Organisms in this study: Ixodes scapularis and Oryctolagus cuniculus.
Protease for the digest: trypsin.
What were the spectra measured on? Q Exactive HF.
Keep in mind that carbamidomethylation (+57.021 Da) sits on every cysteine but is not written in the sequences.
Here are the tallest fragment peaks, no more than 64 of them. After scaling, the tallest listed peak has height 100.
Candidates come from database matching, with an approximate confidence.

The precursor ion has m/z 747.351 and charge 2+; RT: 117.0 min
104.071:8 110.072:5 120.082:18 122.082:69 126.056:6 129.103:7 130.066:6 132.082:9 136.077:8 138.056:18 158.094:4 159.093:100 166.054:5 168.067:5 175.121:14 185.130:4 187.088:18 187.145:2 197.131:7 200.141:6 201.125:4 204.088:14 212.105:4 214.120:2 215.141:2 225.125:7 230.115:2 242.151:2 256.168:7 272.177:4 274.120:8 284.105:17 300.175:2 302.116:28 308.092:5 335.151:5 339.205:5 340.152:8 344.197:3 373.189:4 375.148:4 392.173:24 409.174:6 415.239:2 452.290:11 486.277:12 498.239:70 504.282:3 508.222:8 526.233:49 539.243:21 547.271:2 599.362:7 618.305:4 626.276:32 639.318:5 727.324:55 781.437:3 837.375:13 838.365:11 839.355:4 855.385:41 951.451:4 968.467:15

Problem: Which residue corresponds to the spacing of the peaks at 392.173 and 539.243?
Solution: Gap of 147.070 observed, consistent with residue mass 147.068 for phenylalanine (F).

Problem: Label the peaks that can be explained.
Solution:
Imm-W: 159.093
a4+: 498.239
y6+: 727.324
b4+: 526.233
y7+: 855.385
y5+: 626.276
DW internal: 302.116
y3+: 392.173
y4+: 539.243
Imm-F: 120.082
y8+: 968.467
y1+: 175.121
y7-H2O+: 837.375
b4-H2O+: 508.222
DW-CO internal: 274.120
b3+: 340.152
a2+: 197.131
b2+: 225.125
b5+: 639.318
y2+: 335.151
WL-CO internal: 272.177
y1-NH3+: 158.094
y3-NH3+: 375.148
QT-H2O internal: 212.105
LQ internal: 242.151
QT internal: 230.115
WL internal: 300.175

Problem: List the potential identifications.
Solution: [-17.0265]-QLDWLQTSFGCR
Match confidence: 99%
Competing matches: nothing close